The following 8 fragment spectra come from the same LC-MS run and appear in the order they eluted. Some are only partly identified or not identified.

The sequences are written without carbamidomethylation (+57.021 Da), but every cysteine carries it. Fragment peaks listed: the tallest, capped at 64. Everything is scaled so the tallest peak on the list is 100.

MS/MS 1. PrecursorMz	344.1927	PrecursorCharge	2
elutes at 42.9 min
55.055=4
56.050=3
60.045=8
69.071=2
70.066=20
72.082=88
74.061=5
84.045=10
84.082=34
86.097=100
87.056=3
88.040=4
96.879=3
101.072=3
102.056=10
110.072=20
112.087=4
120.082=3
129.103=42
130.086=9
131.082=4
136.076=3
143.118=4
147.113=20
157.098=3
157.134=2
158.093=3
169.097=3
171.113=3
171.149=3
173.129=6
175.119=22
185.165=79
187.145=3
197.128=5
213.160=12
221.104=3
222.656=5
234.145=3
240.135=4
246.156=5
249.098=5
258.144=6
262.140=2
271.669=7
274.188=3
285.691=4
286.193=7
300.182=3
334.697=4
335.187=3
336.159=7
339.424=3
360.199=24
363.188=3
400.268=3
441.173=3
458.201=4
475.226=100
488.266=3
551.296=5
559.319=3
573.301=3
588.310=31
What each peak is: none
Candidate peptides: no reliable match

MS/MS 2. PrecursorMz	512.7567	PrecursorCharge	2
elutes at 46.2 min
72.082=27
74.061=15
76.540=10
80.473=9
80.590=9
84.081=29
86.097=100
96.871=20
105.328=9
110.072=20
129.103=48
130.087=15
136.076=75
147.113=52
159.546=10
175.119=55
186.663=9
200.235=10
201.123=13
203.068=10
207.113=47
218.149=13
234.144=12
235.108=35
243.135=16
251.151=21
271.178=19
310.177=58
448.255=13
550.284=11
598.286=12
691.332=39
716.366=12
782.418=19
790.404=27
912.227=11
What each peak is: 147.113 is y1 +K, 234.144 is y2 +S, 691.332 is y7, 790.404 is y8 +V, 235.108 is b2 +AY, 129.103 is y1-18, 130.087 is y1-17, 207.113 is a2, 72.082 is imm V, 74.061 is imm T, 84.081 is imm K-17, 136.076 is imm Y
Candidate peptides: {"AYVGANTNSK": "80%"}

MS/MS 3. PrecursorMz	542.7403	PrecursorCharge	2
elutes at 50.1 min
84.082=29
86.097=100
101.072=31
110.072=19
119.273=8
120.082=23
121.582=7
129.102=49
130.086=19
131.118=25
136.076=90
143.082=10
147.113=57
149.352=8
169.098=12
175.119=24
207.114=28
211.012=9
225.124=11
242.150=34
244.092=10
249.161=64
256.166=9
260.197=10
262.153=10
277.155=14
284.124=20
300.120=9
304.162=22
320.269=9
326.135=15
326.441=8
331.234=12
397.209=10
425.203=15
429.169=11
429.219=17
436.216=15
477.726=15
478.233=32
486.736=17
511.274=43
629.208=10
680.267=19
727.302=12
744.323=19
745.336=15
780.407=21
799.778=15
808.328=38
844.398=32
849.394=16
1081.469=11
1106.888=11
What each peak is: 175.119 is y1 +R, 304.162 is y2 +E, 680.267 is y5 +NM(+15.99)D, 808.328 is y6 +Q, 277.155 is b2 +YL, 744.323 is y6-64, 249.161 is a2, 86.097 is imm L/I, 101.072 is imm Q, 136.076 is imm Y
Candidate peptides: {"YLQNM(+15.99)DER": "60%"}

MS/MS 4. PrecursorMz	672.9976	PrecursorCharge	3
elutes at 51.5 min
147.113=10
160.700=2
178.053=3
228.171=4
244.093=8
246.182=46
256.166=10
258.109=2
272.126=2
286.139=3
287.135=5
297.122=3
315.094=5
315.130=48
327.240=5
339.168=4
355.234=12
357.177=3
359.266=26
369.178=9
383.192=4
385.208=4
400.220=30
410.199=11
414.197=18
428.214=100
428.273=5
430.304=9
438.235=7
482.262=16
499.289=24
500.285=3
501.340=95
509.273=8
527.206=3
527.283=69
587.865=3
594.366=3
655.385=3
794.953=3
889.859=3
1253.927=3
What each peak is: none
Candidate peptides: not identified

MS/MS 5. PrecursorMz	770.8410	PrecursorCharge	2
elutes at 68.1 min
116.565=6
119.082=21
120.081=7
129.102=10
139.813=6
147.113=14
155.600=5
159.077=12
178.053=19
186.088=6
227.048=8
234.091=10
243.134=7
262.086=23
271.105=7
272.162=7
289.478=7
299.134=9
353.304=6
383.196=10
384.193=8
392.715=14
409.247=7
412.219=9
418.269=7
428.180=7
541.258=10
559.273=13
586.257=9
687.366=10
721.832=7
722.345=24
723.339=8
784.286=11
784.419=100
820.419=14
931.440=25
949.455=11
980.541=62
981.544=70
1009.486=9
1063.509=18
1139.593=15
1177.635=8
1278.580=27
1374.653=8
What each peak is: none
Candidate peptides: no confident match
Some peaks fit a peptide that may have been co-isolated: SAIESAPVPPSEQVK (2+), giving 147.113 is y1, 159.077 is b2, 272.162 is b3, 559.273 is b6, 687.366 is y6, 784.419 is y7, 980.541 is y9

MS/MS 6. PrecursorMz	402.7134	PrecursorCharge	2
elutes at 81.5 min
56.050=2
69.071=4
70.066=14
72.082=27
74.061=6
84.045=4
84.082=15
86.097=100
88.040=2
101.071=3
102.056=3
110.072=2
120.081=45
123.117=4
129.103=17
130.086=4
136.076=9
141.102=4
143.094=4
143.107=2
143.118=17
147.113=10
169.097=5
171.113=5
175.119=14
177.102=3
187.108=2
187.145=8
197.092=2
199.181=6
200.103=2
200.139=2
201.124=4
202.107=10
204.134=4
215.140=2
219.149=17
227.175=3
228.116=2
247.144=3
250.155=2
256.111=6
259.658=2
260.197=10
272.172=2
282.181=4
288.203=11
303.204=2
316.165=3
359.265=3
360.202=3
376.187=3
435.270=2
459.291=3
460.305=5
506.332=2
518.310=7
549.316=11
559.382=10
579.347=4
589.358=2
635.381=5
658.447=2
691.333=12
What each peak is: none
Candidate peptides: not identified

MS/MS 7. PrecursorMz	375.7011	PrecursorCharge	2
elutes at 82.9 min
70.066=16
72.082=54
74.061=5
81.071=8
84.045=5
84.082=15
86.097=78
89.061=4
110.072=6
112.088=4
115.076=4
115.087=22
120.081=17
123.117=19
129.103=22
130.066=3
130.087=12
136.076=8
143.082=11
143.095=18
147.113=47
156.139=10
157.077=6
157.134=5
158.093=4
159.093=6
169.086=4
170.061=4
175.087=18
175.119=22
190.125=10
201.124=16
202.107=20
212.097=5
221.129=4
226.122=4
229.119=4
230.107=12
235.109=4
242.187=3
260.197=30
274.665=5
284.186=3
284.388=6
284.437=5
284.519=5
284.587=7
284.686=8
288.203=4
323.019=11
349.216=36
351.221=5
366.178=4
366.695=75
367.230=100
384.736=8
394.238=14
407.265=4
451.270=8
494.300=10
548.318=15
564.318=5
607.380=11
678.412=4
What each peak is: none
Candidate peptides: unknown

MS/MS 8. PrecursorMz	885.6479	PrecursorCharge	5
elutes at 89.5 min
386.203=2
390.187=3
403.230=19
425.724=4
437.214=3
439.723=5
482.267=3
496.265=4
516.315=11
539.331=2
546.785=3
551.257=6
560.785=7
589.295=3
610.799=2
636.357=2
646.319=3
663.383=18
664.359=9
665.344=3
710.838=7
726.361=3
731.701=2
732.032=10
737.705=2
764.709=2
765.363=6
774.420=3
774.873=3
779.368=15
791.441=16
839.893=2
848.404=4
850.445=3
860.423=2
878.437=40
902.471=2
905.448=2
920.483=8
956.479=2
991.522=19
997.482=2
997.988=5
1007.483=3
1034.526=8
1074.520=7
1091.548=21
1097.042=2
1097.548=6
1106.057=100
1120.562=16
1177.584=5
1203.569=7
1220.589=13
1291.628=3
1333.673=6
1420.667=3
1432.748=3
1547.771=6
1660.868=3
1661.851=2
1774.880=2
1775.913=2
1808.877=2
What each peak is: none
Candidate peptides: no confident match

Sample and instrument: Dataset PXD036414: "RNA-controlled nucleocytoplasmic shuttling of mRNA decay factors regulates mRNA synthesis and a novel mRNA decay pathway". The analysed material came from Saccharomyces cerevisiae. Peptides were generated by digestion with trypsin. Mass spectrometer Q Exactive, fragmentation HCD.